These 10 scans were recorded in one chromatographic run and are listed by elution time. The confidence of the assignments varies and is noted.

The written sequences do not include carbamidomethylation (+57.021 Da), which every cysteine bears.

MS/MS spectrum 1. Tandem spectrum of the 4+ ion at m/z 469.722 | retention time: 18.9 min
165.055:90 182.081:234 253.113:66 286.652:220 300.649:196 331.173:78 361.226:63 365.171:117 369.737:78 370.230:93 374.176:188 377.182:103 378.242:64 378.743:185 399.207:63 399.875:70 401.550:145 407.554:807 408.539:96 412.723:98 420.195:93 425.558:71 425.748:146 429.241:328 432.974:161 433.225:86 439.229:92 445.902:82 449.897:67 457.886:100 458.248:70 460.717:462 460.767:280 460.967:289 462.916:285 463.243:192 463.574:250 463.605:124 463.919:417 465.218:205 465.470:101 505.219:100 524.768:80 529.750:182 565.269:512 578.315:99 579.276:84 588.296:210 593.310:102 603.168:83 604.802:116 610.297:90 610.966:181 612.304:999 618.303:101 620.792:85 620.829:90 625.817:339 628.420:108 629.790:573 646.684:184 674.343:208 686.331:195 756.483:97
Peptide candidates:
#1 RGM[Oxidation]GSLEAM[Oxidation]AKGSETRY (confidence 90%)
Mods: oxidation on M3 and oxidation on M9
Matched intensity: 27%
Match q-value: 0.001
Measured neutral mass: 1874.859 Da
Residues whose order the peaks leave open: R1-S5, M9-E14, T15-R16
Fragment annotation:
  182.081 y1
  253.113 b5²⁺
  300.649 b6-H2O²⁺
  365.171 b7-H2O²⁺
  374.176 b7²⁺
  377.182 y10³⁺
  420.195 y11³⁺
  439.229 y3
  457.886 y12³⁺
  465.218 prec-H2O⁴⁺
  465.470 prec-NH3⁴⁺
  505.219 b5
  529.750 y9²⁺
  565.269 y10²⁺
  618.303 b6
  629.790 y11²⁺
  686.331 y12²⁺

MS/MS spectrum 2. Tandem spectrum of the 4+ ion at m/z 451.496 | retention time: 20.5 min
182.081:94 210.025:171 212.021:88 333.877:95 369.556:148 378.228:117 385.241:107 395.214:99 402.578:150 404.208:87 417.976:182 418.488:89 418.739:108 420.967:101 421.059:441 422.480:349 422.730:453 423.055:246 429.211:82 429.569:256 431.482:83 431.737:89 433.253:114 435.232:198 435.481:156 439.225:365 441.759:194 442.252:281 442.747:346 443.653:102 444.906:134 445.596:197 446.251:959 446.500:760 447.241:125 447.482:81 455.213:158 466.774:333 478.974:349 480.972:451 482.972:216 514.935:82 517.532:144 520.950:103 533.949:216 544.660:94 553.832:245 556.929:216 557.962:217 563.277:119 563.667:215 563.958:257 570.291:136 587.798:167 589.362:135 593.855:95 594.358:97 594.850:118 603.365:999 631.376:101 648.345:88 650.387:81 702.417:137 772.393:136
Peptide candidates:
#1 LEKHYADTAGKETVKL (confidence 90%)
Mods: none
Matched intensity: 9%
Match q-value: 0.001
Measured neutral mass: 1801.955 Da
Residues whose order the peaks leave open: K3-H4, Y5-D7, T8-K11, E12-V14
Fragment annotation:
  429.211 b7²⁺
  447.241 prec-NH3⁴⁺
  520.950 y14³⁺
  557.962 b15³⁺
  563.958 y15³⁺
  589.362 y5
  648.345 y12²⁺
  772.393 b14²⁺

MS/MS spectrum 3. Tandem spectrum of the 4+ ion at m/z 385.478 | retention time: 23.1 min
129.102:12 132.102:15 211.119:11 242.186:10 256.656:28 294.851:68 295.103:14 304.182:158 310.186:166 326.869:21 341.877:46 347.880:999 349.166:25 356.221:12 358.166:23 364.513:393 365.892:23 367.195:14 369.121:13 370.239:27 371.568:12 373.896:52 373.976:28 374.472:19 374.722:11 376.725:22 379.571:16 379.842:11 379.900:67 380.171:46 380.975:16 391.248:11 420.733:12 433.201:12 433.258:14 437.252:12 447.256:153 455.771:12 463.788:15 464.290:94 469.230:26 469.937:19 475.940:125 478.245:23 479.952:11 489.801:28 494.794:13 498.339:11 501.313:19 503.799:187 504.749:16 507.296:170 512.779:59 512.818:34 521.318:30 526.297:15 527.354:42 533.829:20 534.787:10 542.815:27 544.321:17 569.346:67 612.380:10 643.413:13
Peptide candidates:
#1 TKKLIDNLSHKEL (confidence 90%)
Mods: none
Matched intensity: 4%
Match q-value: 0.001
Measured neutral mass: 1537.883 Da
Residues whose order the peaks leave open: K3-L4, N7-L8, H10-E12
Fragment annotation:
  132.102 y1
  380.975 prec-H2O⁴⁺
  420.733 y7²⁺
  437.252 y11³⁺
  463.788 b8²⁺
  469.937 b12³⁺
  478.245 y8²⁺
  479.952 y12³⁺
  526.297 y4
  534.787 y9²⁺

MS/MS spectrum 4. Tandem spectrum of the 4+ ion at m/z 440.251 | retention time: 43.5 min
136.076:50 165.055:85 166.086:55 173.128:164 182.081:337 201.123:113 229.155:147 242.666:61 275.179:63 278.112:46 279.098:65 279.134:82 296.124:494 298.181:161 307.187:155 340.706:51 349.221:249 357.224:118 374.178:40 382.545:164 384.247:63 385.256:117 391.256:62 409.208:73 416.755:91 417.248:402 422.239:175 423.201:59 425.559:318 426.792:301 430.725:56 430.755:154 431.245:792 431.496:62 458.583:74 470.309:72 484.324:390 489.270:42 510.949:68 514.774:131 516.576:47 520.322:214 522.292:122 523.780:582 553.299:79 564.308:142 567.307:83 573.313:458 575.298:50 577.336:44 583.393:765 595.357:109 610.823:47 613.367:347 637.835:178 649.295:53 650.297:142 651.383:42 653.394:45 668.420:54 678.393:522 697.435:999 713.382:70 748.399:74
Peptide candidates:
#1 EKKYEPTIGVEVRPL (confidence 90%)
Mods: none
Matched intensity: 31%
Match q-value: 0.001
Measured neutral mass: 1756.975 Da
Residues whose order the peaks leave open: E1-G9, P14-L15
Fragment annotation:
  136.076 Y immonium
  229.155 y2
  242.666 y4²⁺
  298.181 y5-H2O²⁺
  307.187 y5²⁺
  382.545 b10³⁺
  385.256 y3
  425.559 b11³⁺
  458.583 b12³⁺
  484.324 y4
  514.774 b9-H2O²⁺
  523.780 b9²⁺
  564.308 b10-H2O²⁺
  573.313 b10²⁺
  595.357 y5-H2O
  613.367 y5
  637.835 b11²⁺

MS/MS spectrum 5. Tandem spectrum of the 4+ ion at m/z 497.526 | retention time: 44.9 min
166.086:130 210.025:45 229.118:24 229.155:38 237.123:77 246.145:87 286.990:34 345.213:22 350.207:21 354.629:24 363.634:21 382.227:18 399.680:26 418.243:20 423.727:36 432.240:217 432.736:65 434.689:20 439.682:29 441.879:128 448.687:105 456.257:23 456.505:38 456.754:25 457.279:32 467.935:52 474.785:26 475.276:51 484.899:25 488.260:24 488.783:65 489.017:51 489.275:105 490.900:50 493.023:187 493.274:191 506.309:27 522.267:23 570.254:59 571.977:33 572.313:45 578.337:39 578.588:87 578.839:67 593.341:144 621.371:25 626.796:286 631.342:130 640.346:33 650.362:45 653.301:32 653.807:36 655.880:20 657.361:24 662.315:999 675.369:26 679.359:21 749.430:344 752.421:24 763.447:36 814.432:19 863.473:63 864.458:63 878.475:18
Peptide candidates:
#1 QAERLQQLRDKVAERF (confidence 90%)
Mods: none
Matched intensity: 24%
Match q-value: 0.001
Measured neutral mass: 1986.075 Da
Residues whose order the peaks leave open: Q1-R9, A13-R15
Fragment annotation:
  166.086 y1
  423.727 y7-H2O²⁺
  432.736 y7²⁺
  456.257 b11³⁺
  489.275 b12³⁺
  493.023 prec-H2O⁴⁺
  493.274 prec-NH3⁴⁺
  522.267 y4
  675.369 b11-NH3²⁺
  749.430 y6
  864.458 y7

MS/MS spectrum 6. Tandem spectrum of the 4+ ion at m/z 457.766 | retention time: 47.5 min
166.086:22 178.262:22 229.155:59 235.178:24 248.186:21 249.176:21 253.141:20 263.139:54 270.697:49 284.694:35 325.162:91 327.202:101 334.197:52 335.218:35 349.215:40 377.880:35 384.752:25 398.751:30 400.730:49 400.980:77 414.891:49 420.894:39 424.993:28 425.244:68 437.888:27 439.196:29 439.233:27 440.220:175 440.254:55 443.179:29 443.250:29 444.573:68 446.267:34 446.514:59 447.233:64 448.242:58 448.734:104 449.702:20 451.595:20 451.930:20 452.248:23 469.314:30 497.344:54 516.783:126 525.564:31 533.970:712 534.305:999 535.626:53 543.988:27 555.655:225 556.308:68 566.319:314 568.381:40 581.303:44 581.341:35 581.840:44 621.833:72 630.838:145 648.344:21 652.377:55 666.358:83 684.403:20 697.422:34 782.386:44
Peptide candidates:
#1 IKGVVAEVIHDPGRGAPL (confidence 90%)
Mods: none
Matched intensity: 59%
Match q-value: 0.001
Measured neutral mass: 1827.035 Da
Residues whose order the peaks leave open: I1-V5, I9-D11, P12-A16, P17-L18
Fragment annotation:
  229.155 y2
  249.176 b5²⁺
  284.694 b6²⁺
  327.202 GVVA internal
  334.197 y7²⁺
  349.215 b7²⁺
  377.880 y11³⁺
  398.751 b8²⁺
  420.894 y12³⁺
  444.573 y13³⁺
  497.344 b5
  516.783 y10²⁺
  533.970 b16³⁺
  534.305 b16³⁺ M+1
  566.319 y11²⁺
  568.381 b6
  621.833 y12-H2O²⁺
  630.838 y12²⁺
  666.358 y13²⁺
  697.422 b7

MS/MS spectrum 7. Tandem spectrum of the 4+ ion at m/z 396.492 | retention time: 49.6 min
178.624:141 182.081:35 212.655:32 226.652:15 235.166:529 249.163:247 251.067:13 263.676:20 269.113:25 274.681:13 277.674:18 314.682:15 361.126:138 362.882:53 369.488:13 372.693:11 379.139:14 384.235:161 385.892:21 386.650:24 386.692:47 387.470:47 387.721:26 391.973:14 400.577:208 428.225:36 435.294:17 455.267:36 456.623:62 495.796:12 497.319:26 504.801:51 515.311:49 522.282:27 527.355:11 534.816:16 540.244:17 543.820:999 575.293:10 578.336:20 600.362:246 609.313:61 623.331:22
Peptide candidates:
#1 GRGLLGCTIKPKLGL (confidence 90%)
Mods: only the fixed ones
Matched intensity: 57%
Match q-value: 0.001
Measured neutral mass: 1581.939 Da
Residues whose order the peaks leave open: G1-L4, T8-K10, P11-L15
Fragment annotation:
  249.163 b5²⁺
  277.674 b6²⁺
  362.882 y10³⁺
  384.235 b4
  400.577 y11³⁺
  435.294 y8²⁺
  497.319 b5
  515.311 y9²⁺
  527.355 y5
  534.816 y10-H2O²⁺
  543.820 y10²⁺
  600.362 y11²⁺

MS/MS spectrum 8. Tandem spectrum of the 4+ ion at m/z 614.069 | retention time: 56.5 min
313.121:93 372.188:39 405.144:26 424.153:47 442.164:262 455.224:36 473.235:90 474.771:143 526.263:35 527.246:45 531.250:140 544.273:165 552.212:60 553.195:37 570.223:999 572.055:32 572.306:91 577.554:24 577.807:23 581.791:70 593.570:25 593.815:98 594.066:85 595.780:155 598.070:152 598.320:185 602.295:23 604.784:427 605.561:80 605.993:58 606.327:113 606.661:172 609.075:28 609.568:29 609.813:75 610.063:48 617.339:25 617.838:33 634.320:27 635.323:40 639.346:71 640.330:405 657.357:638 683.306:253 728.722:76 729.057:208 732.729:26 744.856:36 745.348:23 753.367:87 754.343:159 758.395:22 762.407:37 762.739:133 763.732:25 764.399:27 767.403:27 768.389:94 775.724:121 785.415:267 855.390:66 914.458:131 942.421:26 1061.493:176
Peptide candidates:
#1 KSSREELM[Oxidation]KDIGDLSKKISGSE (confidence 60%)
Measured neutral mass: 2452.247 Da
Fragment annotation:
  474.771 y9²⁺
  544.273 b9-H2O²⁺
  598.070 prec-CH4SO⁴⁺
  598.320 prec-CH4SO⁴⁺ M+1
  602.295 b10-NH3²⁺
  609.568 prec-H2O⁴⁺
  609.813 prec-NH3⁴⁺
  610.063 prec-NH3⁴⁺ M+1
  617.339 y12²⁺
  617.838 y12²⁺ M+1
  744.856 b13-NH3²⁺
  753.367 b13²⁺
  775.724 y21³⁺

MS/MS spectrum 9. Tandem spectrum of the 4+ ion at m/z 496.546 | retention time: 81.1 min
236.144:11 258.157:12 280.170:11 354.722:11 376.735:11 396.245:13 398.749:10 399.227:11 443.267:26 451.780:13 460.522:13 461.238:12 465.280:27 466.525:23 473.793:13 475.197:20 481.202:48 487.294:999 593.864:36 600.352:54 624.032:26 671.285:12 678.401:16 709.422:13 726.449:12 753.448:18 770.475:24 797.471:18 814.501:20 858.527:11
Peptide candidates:
#1 LADDRILPSLPKLIGKSF (confidence 60%)
Measured neutral mass: 1982.155 Da
Fragment annotation:
  396.245 y11³⁺
  399.227 b7²⁺
  593.864 y11²⁺
  600.352 y16³⁺
  624.032 y17³⁺

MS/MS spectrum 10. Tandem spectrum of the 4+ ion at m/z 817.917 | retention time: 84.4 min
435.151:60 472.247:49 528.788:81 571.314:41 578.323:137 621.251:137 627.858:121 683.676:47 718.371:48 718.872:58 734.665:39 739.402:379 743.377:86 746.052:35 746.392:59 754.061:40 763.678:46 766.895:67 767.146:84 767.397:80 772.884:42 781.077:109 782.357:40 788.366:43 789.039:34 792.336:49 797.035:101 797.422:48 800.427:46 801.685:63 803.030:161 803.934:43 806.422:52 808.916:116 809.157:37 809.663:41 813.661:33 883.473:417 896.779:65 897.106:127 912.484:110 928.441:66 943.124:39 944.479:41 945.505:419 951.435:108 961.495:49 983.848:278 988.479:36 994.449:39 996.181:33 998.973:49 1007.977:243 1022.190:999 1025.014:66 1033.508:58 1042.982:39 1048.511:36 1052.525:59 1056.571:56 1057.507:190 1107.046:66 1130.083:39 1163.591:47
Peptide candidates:
#1 LGDTGTRLEIVVIDQDTDRRSPPISVDDW (confidence 99%)
Mods: none
Matched intensity: 61%
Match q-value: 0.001
Measured neutral mass: 3267.639 Da
Residues whose order the peaks leave open: G2-T4, G5-E9, D14-S21, P22-I24
Fragment annotation:
  435.151 y3
  472.247 b9²⁺
  528.788 b10²⁺
  578.323 b11²⁺
  621.251 y5
  627.858 b12²⁺
  781.077 b21³⁺
  797.422 b8-NH3
  813.661 prec-NH3⁴⁺
  883.473 b24³⁺
  912.484 b25³⁺
  928.441 y8
  945.505 b26³⁺
  951.435 y16²⁺
  961.495 y25³⁺
  983.848 b27³⁺
  998.973 y17-H2O²⁺
  1007.977 y17²⁺
  1022.190 b28³⁺
  1048.511 y18-H2O²⁺
  1052.525 y28³⁺
  1056.571 b10
  1057.507 y18²⁺
  1107.046 y19²⁺
  1163.591 y20²⁺

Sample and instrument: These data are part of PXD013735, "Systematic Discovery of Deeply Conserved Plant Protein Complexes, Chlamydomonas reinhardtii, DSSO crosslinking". The biological source of the sample is Chlamydomonas reinhardtii. Conditions of this sample: run type: fraction series; strain: UTEX 90; material: whole-cell native extract; treatment: DSSO crosslinking (0.5 mM, 1 hour); extract: size exclusion chromatography fraction of native extract; fraction: SEC fraction 14. Protein cleavage by chymotrypsin. Data were collected with CID fragmentation on Orbitrap Fusion Lumos.